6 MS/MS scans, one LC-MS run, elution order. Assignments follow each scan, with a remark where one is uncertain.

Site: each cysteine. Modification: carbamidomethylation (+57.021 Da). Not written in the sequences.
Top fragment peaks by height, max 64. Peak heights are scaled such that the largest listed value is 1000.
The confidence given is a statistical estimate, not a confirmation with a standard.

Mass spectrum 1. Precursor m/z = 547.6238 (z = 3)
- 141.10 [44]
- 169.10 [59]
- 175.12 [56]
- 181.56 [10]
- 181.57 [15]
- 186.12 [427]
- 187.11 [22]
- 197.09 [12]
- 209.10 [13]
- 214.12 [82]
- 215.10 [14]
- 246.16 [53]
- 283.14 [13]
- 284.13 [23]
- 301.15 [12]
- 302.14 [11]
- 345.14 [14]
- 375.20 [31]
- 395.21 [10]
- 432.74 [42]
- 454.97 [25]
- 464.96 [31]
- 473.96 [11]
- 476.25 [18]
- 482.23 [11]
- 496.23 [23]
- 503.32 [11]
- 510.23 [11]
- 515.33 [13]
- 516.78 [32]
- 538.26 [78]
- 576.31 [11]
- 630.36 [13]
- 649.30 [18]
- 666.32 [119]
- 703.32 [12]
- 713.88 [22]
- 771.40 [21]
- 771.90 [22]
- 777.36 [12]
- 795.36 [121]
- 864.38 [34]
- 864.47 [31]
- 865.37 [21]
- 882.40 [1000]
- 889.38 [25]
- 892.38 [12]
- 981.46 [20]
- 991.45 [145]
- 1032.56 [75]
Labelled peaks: {"y1": 175.12, "y3": 515.33, "y4": 630.36, "y6": 864.47, "y6^2+": 432.74, "y8": 1032.56, "y8^2+": 516.78, "y12^2+": 713.88, "y13^2+": 771.40, "b2": 215.10, "b3": 302.14, "y9-H2O^2+": 576.31, "b2-H2O": 197.09, "b3-H2O": 284.13, "a2": 187.11, "y13^2+ isotope": 771.90}
Best candidate: VDSVAHPAPHDK[Acetyl]K[Acetyl]R
ID confidence: possible

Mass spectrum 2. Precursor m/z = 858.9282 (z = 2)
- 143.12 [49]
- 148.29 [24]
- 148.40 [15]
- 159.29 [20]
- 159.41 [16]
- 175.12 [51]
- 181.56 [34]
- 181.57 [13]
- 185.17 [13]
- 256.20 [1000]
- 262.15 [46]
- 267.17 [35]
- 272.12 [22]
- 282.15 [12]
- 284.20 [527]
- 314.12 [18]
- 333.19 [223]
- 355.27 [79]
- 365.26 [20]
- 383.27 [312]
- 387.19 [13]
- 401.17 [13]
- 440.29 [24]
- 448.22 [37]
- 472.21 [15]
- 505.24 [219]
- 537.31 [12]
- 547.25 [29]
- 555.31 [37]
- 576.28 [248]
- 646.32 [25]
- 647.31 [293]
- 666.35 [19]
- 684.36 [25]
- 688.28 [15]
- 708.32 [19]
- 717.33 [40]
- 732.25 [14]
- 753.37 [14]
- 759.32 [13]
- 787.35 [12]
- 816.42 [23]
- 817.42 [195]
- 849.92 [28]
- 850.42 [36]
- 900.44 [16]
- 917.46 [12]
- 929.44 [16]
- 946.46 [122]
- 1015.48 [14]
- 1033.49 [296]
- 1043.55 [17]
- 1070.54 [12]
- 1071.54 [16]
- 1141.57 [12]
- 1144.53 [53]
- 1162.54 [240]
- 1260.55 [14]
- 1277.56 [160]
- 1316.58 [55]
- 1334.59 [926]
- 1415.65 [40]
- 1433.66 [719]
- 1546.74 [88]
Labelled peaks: {"y1": 175.12, "y2": 262.15, "y3": 333.19, "y4": 448.22, "y5": 505.24, "y6": 576.28, "y7": 647.31, "y8": 817.42, "y9": 946.46, "y10": 1033.49, "y11": 1162.54, "y12": 1277.56, "y13": 1334.59, "y14": 1433.66, "y14^2+": 717.33, "y15": 1546.74, "b2": 284.20, "b3": 383.27, "b4": 440.29, "b5": 555.31, "b6": 684.36, "b8": 900.44, "b9": 1070.54, "b10": 1141.57, "y9-NH3": 929.44, "y10-H2O": 1015.48, "y11-H2O": 1144.53, "y13-H2O": 1316.58, "y14-H2O": 1415.65, "y14-H2O^2+": 708.32, "b2-NH3": 267.17, "b3-H2O": 365.26, "b5-H2O": 537.31, "b6-H2O": 666.35, "b7-H2O": 753.37, "a1": 143.12, "a2": 256.20, "a3": 355.27, "parent-H2O^2+": 849.92, "int(VGD)": 272.12, "int(SEK[Acetyl])": 387.19, "int(VGDE)": 401.17, "parent-H2O^2+ isotope": 850.42, "b9 isotope": 1071.54}
Best candidate: K[Acetyl]LVGDESEK[Acetyl]AAGDASR
ID confidence: probable
Molecular formula: C70H117N21O29
Order taken from the database: none

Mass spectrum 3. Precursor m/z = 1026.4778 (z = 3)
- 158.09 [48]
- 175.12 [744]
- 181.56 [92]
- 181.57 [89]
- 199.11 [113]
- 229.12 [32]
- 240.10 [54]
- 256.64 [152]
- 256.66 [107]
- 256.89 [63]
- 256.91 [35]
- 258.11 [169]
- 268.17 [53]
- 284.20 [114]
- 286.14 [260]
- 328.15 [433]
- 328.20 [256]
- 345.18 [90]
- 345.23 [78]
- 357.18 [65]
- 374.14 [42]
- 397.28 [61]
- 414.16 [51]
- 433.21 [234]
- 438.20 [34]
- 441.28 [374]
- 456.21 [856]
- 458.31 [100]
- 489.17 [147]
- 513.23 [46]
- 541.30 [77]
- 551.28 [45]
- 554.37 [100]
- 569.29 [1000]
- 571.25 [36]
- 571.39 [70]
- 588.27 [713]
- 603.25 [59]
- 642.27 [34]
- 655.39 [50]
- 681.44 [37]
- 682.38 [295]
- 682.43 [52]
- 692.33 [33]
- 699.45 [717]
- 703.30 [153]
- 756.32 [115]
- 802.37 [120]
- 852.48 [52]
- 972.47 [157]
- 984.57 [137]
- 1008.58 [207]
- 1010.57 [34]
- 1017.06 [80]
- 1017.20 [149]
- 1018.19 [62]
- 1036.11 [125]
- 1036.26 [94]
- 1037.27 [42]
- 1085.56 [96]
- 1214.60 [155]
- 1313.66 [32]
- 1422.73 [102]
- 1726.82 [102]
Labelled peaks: {"y1": 175.12, "y5": 588.27, "y6": 703.30, "y7": 802.37, "y8": 972.47, "y9": 1085.56, "y10": 1214.60, "y11": 1313.66, "y15": 1726.82, "b2": 286.14, "b3": 433.21, "y1-NH3": 158.09, "y5-NH3": 571.25, "int(PEM[Oxidation])": 374.14, "int(PDSN)": 414.16, "int(PEM[Oxidation]D)": 489.17, "int(PDSNV)": 513.23, "int(PDSNVE)": 642.27, "int(PEM[Oxidation]DPK[Acetyl])": 756.32}
Best candidate: DK[Acetyl]FYPEM[Oxidation]DPK[Acetyl]PDSNVEIK[Acetyl]VDPNSDR
ID confidence: possible

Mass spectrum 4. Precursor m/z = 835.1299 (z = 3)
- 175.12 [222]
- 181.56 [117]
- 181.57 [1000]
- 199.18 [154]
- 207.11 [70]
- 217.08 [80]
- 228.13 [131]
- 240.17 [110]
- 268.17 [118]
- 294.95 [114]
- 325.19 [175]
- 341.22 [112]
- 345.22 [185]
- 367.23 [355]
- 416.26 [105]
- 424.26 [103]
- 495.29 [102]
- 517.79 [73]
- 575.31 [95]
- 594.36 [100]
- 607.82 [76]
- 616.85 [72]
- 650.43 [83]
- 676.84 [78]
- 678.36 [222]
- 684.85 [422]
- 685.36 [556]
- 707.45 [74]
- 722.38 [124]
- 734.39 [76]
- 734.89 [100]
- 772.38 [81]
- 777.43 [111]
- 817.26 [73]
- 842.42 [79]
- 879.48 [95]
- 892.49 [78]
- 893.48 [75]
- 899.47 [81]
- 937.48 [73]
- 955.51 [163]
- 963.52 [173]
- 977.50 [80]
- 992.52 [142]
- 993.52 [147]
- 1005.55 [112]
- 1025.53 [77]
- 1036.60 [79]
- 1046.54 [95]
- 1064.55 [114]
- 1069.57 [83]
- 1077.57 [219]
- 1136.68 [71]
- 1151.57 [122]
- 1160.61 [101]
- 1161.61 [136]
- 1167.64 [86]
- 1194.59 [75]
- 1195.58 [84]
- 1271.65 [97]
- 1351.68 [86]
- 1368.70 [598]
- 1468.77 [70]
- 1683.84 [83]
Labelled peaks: {"y1": 175.12, "y2": 345.22, "y4": 575.31, "y5": 722.38, "y6": 892.49, "y7": 963.52, "y8": 1077.57, "y9^2+": 607.82, "y10": 1271.65, "y11": 1368.70, "y11^2+": 684.85, "y12^2+": 734.39, "y14": 1683.84, "y14^2+": 842.42, "y16^2+": 955.51, "b2": 268.17, "b3": 367.23, "b4": 495.29, "b5": 594.36, "b6": 707.45, "b9": 1036.60, "y11-NH3": 1351.68, "a2": 240.17, "int(SE)": 217.08, "int(VQ)": 228.13, "int(PVQ)": 325.19, "int(QVL)": 341.22, "int(PVQV)": 424.26, "int(PVQVLL)": 650.43, "y11^2+ isotope": 685.36, "y12^2+ isotope": 734.89}
Best candidate: K[Acetyl]PVQVLLSEVPGHNAK[Acetyl]FETK[Acetyl]R
ID confidence: probable
Molecular formula: C113H183N31O33
Order taken from the database: K1-P2, S8-E9, E18-T19

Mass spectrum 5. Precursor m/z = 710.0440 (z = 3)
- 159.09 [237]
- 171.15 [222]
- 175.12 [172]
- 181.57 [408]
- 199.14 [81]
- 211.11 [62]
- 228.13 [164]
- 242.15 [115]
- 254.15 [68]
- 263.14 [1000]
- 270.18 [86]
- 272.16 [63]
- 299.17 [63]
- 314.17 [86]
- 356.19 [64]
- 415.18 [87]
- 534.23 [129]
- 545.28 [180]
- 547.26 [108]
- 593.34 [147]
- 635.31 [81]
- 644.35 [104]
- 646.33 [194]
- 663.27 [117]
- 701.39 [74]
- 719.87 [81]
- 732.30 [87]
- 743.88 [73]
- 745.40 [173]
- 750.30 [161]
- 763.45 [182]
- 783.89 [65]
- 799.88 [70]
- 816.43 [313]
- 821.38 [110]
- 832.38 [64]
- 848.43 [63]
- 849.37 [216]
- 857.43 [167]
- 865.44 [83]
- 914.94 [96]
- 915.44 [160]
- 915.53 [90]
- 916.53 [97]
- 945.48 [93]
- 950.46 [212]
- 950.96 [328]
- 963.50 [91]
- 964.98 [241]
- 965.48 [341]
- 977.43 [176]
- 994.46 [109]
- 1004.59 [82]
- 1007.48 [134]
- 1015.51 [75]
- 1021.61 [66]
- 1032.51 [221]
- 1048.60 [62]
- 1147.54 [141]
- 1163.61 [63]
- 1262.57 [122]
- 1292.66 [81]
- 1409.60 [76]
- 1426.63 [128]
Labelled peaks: {"y1": 175.12, "y5": 593.34, "y6": 763.45, "y8": 1048.60, "y9": 1163.61, "y10": 1292.66, "y12^2+": 743.88, "y16^2+": 964.98, "b2": 199.14, "b3": 270.18, "y13-NH3^2+": 799.88, "a2": 171.15, "imm W": 159.09, "y16^2+ isotope": 965.48}
Best candidate: VVAELEGHEDWVK[Acetyl]SLAFR picked at isotope +1
ID confidence: probable
Molecular formula: C97H147N25O29
Order taken from the database: E4-E6, G7-H8, W11-V12, S14-F17

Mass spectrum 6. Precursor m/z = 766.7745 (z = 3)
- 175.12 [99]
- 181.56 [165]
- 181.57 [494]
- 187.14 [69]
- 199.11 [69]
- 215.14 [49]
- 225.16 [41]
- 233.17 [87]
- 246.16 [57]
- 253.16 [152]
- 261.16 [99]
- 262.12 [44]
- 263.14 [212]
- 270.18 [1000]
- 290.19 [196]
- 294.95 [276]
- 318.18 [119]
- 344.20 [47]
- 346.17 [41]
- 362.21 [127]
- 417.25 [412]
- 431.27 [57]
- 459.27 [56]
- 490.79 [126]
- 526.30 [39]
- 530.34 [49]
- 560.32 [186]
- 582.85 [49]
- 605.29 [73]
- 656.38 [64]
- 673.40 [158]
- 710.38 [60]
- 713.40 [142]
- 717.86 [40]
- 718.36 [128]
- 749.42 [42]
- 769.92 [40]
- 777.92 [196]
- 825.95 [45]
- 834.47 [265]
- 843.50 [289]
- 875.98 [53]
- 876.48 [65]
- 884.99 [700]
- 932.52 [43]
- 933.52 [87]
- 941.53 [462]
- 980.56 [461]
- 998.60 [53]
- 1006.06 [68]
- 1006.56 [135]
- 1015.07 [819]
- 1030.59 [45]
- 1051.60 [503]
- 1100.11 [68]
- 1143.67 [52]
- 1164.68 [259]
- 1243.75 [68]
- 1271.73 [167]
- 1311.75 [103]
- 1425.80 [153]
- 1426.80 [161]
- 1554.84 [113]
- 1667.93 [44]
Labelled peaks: {"y1": 175.12, "y2": 246.16, "y4": 459.27, "y5": 560.32, "y6": 673.40, "y7": 843.50, "y8": 980.56, "y8^2+": 490.79, "y9": 1051.60, "y9^2+": 526.30, "y10": 1164.68, "y10^2+": 582.85, "y11": 1311.75, "y11^2+": 656.38, "y12": 1425.80, "y12^2+": 713.40, "y13": 1554.84, "y13^2+": 777.92, "y14": 1667.93, "y14^2+": 834.47, "y15^2+": 884.99, "y16^2+": 941.53, "y17^2+": 1015.07, "y18^2+": 1100.11, "b2": 270.18, "b3": 417.25, "b4": 530.34, "y14-NH3^2+": 825.95, "y15-H2O^2+": 875.98, "y15-NH3^2+": 876.48, "y16-H2O^2+": 932.52, "y17-H2O^2+": 1006.06, "y17-NH3^2+": 1006.56, "b2-NH3": 253.16, "int(IT-CO)": 187.14, "int(IT)": 215.14, "int(FI-CO)": 233.17, "int(FI)": 261.16, "int(NF)": 262.12, "int(K[Acetyl]F-CO)": 290.19, "int(K[Acetyl]F)": 318.18, "int(FIT-H2O)": 344.20, "int(FIT)": 362.21, "int(K[Acetyl]FI)": 431.27, "y12 isotope": 1426.80}
Best candidate: VK[Acetyl]FITLENFLAHK[Acetyl]ITNVAR
ID confidence: probable
Molecular formula: C107H172N28O28
Order taken from the database: N16-V17

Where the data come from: Species of origin: Saccharomyces cerevisiae. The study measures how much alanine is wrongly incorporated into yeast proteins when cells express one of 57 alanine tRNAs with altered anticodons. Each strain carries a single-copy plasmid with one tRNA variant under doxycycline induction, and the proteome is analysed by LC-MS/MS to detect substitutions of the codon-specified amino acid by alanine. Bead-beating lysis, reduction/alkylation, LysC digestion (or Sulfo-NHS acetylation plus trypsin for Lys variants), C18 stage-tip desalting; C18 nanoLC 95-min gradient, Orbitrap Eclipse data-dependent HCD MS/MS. Sample details: material: cells; medium: medium lacking leucine and uracil. Proteolytic enzyme: trypsin. The instrument in this experiment was Orbitrap Eclipse; ions were fragmented by HCD.